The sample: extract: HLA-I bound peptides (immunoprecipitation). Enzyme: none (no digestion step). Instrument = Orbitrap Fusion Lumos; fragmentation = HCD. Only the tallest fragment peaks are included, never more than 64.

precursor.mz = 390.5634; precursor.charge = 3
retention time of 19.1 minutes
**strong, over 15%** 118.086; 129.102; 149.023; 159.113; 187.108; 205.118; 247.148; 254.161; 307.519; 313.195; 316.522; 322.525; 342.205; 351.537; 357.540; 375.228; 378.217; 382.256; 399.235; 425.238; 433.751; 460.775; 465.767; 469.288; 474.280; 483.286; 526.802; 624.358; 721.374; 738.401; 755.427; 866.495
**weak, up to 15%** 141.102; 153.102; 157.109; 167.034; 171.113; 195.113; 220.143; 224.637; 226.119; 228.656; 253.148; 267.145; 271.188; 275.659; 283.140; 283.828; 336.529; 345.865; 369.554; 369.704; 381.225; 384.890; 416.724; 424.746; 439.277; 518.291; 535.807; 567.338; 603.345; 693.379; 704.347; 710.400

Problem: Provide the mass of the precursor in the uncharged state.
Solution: Subtract 1.00728 from the m/z and multiply the result by 3: 1168.668 Da.

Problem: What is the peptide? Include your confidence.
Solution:
* RPKGQGNKVSV | very strong

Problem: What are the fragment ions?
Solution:
118.086: y1
205.118: y2
603.345: y6
254.161: b2
382.256: b3
439.277: b4
220.143: b4++
567.338: b5
624.358: b6
738.401: b7
369.704: b7++
866.495: b8
433.751: b8++
483.286: b9++
526.802: b10++
187.108: y2-H2O
275.659: b5-NH3++
721.374: b7-NH3
424.746: b8-H2O++
425.238: b8-NH3++
474.280: b9-H2O++
518.291: b10-NH3++
384.890: parent-NH3+++
399.235: internal GNKV

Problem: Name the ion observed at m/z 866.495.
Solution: The peak at m/z 866.495 is assigned to b8, which represents the first 8 residues (RPKGQGNK), charge 1+.